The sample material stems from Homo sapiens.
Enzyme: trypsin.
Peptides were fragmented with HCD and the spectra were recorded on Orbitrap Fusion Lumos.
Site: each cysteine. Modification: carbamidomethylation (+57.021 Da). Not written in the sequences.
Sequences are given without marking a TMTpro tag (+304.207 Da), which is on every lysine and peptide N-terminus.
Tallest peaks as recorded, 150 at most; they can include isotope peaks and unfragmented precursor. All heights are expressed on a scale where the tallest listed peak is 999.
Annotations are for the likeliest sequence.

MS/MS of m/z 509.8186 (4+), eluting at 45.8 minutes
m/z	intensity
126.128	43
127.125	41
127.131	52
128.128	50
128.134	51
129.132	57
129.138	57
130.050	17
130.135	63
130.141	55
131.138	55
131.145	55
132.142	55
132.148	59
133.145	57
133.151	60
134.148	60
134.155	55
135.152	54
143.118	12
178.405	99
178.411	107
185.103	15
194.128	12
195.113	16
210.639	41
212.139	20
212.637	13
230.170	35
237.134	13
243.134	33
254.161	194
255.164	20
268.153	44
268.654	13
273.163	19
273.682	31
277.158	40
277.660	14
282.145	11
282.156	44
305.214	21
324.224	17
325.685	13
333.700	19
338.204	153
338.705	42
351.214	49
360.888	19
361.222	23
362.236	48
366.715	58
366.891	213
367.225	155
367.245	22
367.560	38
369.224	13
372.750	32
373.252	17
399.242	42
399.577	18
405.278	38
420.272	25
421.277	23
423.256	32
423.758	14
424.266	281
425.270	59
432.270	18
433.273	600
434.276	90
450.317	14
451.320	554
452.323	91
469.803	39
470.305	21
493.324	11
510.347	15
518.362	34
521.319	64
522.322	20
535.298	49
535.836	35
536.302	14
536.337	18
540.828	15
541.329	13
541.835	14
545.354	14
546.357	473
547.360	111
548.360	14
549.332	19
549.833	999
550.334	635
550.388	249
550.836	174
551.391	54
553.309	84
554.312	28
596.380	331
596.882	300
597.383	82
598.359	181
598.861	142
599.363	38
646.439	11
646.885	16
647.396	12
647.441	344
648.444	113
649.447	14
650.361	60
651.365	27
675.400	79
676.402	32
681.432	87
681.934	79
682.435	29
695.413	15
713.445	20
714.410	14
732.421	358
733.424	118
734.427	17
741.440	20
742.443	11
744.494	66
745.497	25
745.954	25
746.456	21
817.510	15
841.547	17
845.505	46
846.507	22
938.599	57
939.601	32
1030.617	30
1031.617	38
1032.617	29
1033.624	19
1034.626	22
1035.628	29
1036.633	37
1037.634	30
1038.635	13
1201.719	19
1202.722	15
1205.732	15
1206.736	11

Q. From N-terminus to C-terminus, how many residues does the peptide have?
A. It has 14 residues.

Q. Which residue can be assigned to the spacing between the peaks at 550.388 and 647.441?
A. That is a gap of 97.053, so it matches proline (P) (residue mass 97.053).

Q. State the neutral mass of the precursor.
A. 2035.245 Da, i.e. (m/z − 1.00728) × 4.

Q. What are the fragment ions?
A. 451.32 = y(1), 550.39 = y(2), 647.44 = y(3), 324.22 = y(3)^2, 744.49 = y(4), 372.75 = y(4)^2, 841.55 = y(5), 938.60 = y(6), 469.80 = y(6)^2, 596.38 = y(8)^2, 681.43 = y(10)^2, 745.95 = y(11)^2, 362.24 = b(1), 433.27 = b(2), 546.36 = b(3), 675.40 = b(4), 732.42 = b(5), 845.51 = b(6), 549.83 = b(8)^2, 598.36 = b(9)^2, 646.89 = b(10)^2, 695.41 = b(11)^2, 714.41 = b(5)-H2O, 540.83 = b(8)-H2O^2, 405.28 = a(2), 518.36 = a(3), 817.51 = a(6), 195.11 = int. PP, 243.13 = int. LE, 254.16 = int. PR, 351.21 = int. PRP, 367.25 = int. LPR, 424.27 = int. GLPR, 305.21 = intact tag, 126.13 = tag reporter, 127.13 = tag reporter, 127.13 = tag reporter, 128.13 = tag reporter, 128.13 = tag reporter, 129.13 = tag reporter, 129.14 = tag reporter, 130.14 = tag reporter, 130.14 = tag reporter, 131.14 = tag reporter, 131.15 = tag reporter, 132.14 = tag reporter, 132.15 = tag reporter, 133.15 = tag reporter, 133.15 = tag reporter, 134.15 = tag reporter, 134.16 = tag reporter, 135.15 = tag reporter, 255.16 = int. PR isotope, 373.25 = y(4)^2 isotope, 425.27 = int. GLPR isotope, 434.28 = b(2) isotope, 452.32 = y(1) isotope, 470.31 = y(6)^2 isotope, 541.33 = b(8)-H2O^2 isotope, 541.84 = b(8)-H2O^2 2nd isotope, 547.36 = b(3) isotope, 548.36 = b(3) 2nd isotope, 550.33 = b(8)^2 isotope, 550.84 = b(8)^2 2nd isotope, 551.39 = y(2) isotope, 596.88 = y(8)^2 isotope, 597.38 = y(8)^2 2nd isotope, 598.86 = b(9)^2 isotope, 599.36 = b(9)^2 2nd isotope, 648.44 = y(3) isotope, 649.45 = y(3) 2nd isotope, 676.40 = b(4) isotope, 681.93 = y(10)^2 isotope, 682.44 = y(10)^2 2nd isotope, 733.42 = b(5) isotope, 734.43 = b(5) 2nd isotope, 745.50 = y(4) isotope, 746.46 = y(11)^2 isotope, 846.51 = b(6) isotope, 939.60 = y(6) isotope

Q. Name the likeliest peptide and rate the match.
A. GALEGLPRPPPPVK
Match confidence: 99%

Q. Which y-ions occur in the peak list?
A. y1, y2, y3, y4, y5, y6, y8, y10 and y11.